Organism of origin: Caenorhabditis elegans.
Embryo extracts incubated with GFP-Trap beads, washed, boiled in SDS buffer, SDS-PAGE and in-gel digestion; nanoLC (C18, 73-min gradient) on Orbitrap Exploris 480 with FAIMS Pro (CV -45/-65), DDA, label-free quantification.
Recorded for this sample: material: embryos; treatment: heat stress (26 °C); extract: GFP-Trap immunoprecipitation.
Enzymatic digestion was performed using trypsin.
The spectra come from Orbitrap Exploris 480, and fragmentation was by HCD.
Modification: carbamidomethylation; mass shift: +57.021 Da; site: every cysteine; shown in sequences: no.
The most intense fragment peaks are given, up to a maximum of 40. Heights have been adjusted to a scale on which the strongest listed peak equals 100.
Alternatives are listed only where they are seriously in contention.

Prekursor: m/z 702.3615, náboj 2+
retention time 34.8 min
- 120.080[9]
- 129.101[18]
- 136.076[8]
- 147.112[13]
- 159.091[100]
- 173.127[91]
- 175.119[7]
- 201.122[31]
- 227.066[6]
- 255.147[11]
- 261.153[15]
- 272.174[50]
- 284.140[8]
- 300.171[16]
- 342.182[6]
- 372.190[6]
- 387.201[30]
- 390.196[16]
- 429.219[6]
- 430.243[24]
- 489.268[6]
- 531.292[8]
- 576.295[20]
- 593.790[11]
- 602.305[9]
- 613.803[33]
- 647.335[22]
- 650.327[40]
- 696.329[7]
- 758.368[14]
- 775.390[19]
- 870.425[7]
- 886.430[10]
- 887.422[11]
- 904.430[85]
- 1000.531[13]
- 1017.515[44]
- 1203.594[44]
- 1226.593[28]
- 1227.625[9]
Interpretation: TVWIEQASVENK
ID confidence: 0.99
Not ruled out: none
PTMs: none
Formula: C62H98N16O21
Calculated monoisotopic mass: 1402.7092 Da
Share of listed intensity explained: 72%
Bonds covered: 10 of 11
Source protein: DUF7596 domain-containing protein (CELE_T03G6.1, Q22128)
Protein positions: 79-90
Precursor neutral mass: 1402.708 Da
Fragment ions:
- y1-18, 129.101
- y1, 147.112
- imm. W, 159.091
- a2, 173.127
- b2, 201.122
- y2, 261.153
- internal WI-28, 272.174
- internal WI, 300.171
- b3, 387.201
- y3, 390.196
- y4, 489.268
- y5, 576.295
- y10-17^2, 593.790
- y10^2, 602.305
- y6, 647.335
- y7-17, 758.368
- y7, 775.390
- y8, 904.430
- y9, 1017.515
- y10, 1203.594